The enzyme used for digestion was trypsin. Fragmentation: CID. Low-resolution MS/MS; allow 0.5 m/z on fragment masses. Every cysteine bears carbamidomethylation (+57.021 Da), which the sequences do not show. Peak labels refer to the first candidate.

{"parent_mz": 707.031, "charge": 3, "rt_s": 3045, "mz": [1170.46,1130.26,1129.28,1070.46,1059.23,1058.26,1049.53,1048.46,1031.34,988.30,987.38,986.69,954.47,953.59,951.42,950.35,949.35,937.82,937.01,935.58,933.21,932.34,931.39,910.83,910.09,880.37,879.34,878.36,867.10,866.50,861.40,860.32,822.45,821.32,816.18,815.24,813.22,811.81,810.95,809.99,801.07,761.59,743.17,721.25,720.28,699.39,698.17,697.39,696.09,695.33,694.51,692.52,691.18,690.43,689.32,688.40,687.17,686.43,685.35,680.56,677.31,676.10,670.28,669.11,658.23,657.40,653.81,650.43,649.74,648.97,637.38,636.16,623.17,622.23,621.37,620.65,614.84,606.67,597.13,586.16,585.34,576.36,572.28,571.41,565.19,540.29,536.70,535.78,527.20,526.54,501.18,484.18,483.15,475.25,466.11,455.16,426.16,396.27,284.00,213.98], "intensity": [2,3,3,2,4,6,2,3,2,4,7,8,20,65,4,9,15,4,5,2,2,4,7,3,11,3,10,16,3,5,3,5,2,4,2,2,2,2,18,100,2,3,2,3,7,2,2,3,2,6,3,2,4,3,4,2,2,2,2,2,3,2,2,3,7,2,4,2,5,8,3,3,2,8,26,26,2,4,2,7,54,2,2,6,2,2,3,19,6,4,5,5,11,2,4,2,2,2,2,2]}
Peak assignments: 585.34 -> b10²⁺ | 620.65 -> b11²⁺ | 535.78 -> b9²⁺ | 878.36 -> y8 | 949.35 -> y9 | 879.34 -> y8 isotope | 950.35 -> y9 isotope | 720.28 -> y6 | 821.32 -> y7 | 721.25 -> y6 isotope | 1048.46 -> y10 | 597.13 -> b5 | 1070.46 -> b9 | 1049.53 -> y10 isotope | 822.45 -> y7 isotope
Ranking: {"RGHVFEESQVAGTPMFVVK as its M+1 isotope": "90%"}
PTMs: none | Theoretical neutral mass: 2117.0728 Da | Backbone bonds with an ion: 6 of 18 | Order not fixed by the main ion series: R1-F5, E6-Q9, P14-K19